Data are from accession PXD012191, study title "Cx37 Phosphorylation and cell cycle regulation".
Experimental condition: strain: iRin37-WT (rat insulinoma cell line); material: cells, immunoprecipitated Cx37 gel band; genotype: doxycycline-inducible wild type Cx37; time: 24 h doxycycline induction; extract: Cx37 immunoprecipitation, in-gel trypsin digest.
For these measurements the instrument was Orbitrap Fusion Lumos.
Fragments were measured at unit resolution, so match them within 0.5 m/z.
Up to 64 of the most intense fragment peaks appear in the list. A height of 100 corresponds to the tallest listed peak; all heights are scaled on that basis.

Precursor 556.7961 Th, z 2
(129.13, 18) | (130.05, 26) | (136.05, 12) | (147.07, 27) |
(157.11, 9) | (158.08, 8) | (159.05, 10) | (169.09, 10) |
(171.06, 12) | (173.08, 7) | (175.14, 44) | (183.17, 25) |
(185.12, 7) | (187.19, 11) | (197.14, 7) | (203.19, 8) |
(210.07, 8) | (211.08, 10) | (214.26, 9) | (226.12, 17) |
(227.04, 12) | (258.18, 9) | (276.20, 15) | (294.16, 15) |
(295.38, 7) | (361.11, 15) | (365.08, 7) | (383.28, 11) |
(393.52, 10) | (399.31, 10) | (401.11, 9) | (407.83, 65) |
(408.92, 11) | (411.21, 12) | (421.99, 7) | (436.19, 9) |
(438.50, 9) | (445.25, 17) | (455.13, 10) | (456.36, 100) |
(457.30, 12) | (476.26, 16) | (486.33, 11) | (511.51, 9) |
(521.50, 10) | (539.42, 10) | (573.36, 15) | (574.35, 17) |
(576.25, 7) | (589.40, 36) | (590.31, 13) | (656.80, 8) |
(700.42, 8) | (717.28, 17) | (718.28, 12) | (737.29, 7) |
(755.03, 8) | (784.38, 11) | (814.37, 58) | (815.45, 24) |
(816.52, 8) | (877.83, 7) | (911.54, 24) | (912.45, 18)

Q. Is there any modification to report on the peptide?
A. Yes, namely acetylation on K8.

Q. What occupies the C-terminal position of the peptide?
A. R, arginine.

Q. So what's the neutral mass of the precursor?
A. 1111.578 Da, found by subtracting 1.00728 from the m/z and multiplying the difference by 2.

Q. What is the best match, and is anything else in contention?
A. SNPPPQFK[+42.0106]R
Reliability: 95%

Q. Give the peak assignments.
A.
y1: 175.14
y5: 717.28
y6: 814.37
y6^2: 407.83
y7: 911.54
y7^2: 456.36
y1-H2O: 157.11
y5-NH3: 700.42
b2-NH3: 185.12
b5-NH3: 476.26
y6 iso1: 815.45
y7 iso1: 912.45

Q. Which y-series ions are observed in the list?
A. y1, y5, y6 and y7.